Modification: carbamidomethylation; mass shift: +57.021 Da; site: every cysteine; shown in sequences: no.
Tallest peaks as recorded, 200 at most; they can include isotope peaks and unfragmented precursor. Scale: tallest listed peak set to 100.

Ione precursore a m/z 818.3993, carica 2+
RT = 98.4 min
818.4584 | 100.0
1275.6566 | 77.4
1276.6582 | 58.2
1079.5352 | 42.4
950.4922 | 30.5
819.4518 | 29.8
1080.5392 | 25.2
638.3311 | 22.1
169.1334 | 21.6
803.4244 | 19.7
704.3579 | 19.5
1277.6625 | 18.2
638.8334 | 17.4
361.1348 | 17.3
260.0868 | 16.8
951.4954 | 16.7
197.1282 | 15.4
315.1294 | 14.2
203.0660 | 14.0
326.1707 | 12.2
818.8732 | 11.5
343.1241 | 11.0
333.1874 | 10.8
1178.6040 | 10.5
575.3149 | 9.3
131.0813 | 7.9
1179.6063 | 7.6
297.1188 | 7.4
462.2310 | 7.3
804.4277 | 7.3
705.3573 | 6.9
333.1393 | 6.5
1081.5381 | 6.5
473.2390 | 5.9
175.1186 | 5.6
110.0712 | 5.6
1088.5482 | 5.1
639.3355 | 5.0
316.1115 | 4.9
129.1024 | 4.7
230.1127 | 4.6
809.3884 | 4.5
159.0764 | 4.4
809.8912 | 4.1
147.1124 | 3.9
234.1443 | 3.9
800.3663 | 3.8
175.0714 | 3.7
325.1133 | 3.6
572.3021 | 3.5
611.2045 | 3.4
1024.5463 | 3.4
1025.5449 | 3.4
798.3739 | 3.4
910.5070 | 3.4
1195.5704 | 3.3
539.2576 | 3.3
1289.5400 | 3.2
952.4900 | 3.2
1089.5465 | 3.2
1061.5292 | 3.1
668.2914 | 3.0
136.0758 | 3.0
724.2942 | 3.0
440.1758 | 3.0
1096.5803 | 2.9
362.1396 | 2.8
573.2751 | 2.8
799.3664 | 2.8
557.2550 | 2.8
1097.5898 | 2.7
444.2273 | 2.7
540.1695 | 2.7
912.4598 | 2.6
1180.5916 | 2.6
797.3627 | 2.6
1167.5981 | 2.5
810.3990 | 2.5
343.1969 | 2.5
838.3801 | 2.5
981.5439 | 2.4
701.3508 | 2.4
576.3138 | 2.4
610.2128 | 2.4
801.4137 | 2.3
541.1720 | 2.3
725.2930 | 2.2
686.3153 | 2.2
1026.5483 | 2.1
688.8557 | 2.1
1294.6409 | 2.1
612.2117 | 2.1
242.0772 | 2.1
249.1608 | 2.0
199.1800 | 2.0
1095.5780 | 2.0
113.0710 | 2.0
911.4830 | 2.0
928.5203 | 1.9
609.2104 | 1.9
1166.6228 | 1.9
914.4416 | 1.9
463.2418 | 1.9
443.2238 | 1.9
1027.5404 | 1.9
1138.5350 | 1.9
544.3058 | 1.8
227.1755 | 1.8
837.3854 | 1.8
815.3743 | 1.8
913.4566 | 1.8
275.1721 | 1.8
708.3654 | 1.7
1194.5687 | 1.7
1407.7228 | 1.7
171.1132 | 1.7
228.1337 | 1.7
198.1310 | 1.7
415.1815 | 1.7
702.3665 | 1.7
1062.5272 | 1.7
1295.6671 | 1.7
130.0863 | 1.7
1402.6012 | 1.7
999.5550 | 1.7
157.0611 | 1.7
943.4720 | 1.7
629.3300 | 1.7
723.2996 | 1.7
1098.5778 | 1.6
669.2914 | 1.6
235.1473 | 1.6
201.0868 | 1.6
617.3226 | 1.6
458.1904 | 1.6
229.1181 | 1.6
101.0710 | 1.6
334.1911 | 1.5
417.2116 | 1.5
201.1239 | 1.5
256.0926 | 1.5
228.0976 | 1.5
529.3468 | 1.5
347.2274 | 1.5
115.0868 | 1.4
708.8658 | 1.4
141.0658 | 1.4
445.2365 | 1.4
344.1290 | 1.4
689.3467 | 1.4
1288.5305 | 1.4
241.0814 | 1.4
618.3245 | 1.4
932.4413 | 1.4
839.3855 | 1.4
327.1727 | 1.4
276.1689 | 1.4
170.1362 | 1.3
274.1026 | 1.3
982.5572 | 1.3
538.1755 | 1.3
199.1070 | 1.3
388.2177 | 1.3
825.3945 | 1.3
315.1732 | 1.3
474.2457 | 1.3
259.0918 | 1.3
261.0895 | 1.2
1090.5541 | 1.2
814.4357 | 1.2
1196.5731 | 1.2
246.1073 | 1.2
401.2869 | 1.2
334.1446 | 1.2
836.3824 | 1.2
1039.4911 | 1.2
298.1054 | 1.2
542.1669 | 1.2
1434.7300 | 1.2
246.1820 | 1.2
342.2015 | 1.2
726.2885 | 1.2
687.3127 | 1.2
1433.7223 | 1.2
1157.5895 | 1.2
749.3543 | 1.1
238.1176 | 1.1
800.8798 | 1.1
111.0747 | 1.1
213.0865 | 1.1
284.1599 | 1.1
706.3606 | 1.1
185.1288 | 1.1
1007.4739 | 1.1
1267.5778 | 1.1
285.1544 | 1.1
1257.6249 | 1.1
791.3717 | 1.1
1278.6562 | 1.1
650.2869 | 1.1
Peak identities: internal GT-CO at 131.0813, internal GT-H2O at 141.0658, internal GT at 159.0764, internal PV-CO at 169.1334, internal PV-CO isotope at 170.1362, internal TP-CO at 171.1132, a2 at 175.0714, y1 at 175.1186, internal PV at 197.1282, internal PV isotope at 198.1310, internal TP at 199.1070, internal VE-CO at 201.1239, b2 at 203.0660, internal VE at 229.1181, b3-H2O at 242.0772, internal DGT-H2O at 256.0926, b3 at 260.0868, b3 isotope at 261.0895, internal DGT at 274.1026, y2 at 276.1689, y3-H2O at 315.1732, internal PVE at 326.1707, internal PVE isotope at 327.1727, a4 at 333.1393, y3 at 333.1874, a4 isotope at 334.1446, y3 isotope at 334.1911, internal VEL at 342.2015, b4-H2O at 343.1241, b4-H2O isotope at 344.1290, b4 at 361.1348, b4 isotope at 362.1396, b5-H2O at 440.1758, b5 at 458.1904, y4 at 462.2310, internal PVEF at 473.2390, internal PVEF isotope at 474.2457, b6 at 557.2550, y5 at 575.3149, y5 isotope at 576.3138, y11-H2O++ at 629.3300, y11++ at 638.3311, y11++ isotope at 638.8334, y11++ 2nd isotope at 639.3355, b7-H2O at 668.2914, b7-H2O isotope at 669.2914, y12++ at 688.8557, internal PVEFVE at 701.3508, y6 at 704.3579, y6 isotope at 705.3573, y6 2nd isotope at 706.3606, y13-H2O++ at 708.3654, y13-H2O++ isotope at 708.8658, y7 at 803.4244, y7 isotope at 804.4277, precursor-H2O++ at 809.3884, precursor-H2O++ isotope at 809.8912, precursor-H2O++ 2nd isotope at 810.3990, b9 at 932.4413, y8 at 950.4922, y8 isotope at 951.4954, y9-H2O at 1061.5292, y9-H2O isotope at 1062.5272, y9 at 1079.5352, y9 isotope at 1080.5392, y9 2nd isotope at 1081.5381, y10 at 1178.6040, y10 isotope at 1179.6063, y11 at 1275.6566, y11 isotope at 1276.6582, y11 2nd isotope at 1277.6625, y11 3rd isotope at 1278.6562, y13 at 1433.7223, y13 isotope at 1434.7300
Suggested sequence: SDGTPVEFVELEGTR [confident]
PTMs: none
Elemental formula: C70H110N18O27
Calculated mass: 1634.7788 Da
Precursor mass error: +3.2 ppm
Matched intensity: 61%
Bonds covered: 13 of 14
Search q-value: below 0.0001
Precursor neutral mass: 1634.784 Da
Order not shown by the fragments: S1-D2

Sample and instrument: The protease here was trypsin. The fragmentation method was HCD, and the measurements were made on Orbitrap Exploris 480.